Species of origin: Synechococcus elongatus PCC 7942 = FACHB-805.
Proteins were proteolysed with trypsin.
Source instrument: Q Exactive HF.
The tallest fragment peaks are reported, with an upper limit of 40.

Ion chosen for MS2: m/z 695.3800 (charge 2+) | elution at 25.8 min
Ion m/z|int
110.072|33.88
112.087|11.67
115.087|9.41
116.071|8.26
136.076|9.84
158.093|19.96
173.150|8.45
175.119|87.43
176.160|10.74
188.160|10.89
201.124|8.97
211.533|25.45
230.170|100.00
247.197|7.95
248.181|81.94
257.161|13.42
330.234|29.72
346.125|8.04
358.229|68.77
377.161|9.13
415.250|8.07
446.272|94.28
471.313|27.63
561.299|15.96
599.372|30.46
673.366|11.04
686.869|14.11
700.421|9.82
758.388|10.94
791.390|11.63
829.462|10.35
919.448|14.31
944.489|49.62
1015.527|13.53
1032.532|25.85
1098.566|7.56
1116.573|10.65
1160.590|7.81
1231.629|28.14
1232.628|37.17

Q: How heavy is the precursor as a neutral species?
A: The calculation (m/z − 1.00728) × 2 returns 1388.745 Da.

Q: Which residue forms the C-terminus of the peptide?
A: Arginine [R].

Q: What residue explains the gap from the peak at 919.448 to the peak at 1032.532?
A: Peak-to-peak difference 113.084; matches leucine or isoleucine (L/I), residue mass 113.084.

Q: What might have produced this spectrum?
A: (tmt)-QLQTEDATVR [high, 99%]

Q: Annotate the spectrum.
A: 112.087 is imm R-NH3, 158.093 is y1-NH3, 175.119 is y1, 201.124 is TV internal, 230.170 is whole tag, 257.161 is y2-NH3, 330.234 is a1, 346.125 is TED internal, 358.229 is b1, 446.272 is y4, 471.313 is b2, 561.299 is y5, 599.372 is b3, 686.869 is p-NH3^2, 700.421 is b4, 791.390 is y7, 829.462 is b5, 919.448 is y8, 944.489 is b6, 1015.527 is b7, 1032.532 is y9, 1098.566 is b8-H2O, 1116.573 is b8

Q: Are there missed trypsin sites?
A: The peptide contains none.

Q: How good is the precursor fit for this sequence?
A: Theoretical m/z = 695.3804, thus error = -0.6 ppm.